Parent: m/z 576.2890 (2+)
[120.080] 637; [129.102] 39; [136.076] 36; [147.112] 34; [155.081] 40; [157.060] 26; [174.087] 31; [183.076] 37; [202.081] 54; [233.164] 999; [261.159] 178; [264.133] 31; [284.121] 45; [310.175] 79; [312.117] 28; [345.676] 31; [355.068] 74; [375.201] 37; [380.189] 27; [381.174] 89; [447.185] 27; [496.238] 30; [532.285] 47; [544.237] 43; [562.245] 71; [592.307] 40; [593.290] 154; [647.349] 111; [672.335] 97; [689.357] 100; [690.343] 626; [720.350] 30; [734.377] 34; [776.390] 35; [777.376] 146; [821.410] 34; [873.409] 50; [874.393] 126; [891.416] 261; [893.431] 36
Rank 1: FINSPPGQ[+0.9840]YK [99%]
Modified residues: deamidation on Q8 | Theoretical neutral mass: 1150.5659 Da | Precursor mass error: -2.1 ppm | Share of listed intensity explained: 82% | Cleavages seen: 7 of 9 | Protein: Mitochondrial brown fat uncoupling protein 1 (UCP1, P25874) | Protein positions: 240-249 | Species: Homo sapiens | Measured neutral mass: 1150.563 Da
Assigned peaks:
147.112 → y1
310.175 → y2
496.238 → y4
593.290 → y5
690.343 → y6
345.676 → y6++
777.376 → y7
891.416 → y8
261.159 → b2
375.201 → b3
129.102 → y1-H2O
380.189 → y7-H2O++
873.409 → y8-H2O
874.393 → y8-NH3
233.164 → a2
155.081 → int. PG
174.087 → int. NS-CO
202.081 → int. NS
284.121 → int. PGQ[+0.9840]
381.174 → int. PPGQ[+0.9840]
447.185 → int. PGQ[+0.9840]Y
544.237 → int. PPGQ[+0.9840]Y
120.080 → immonium F
136.076 → immonium Y

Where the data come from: This sample is of Homo sapiens origin. The sample was digested using trypsin. Peptide fragmentation: HCD.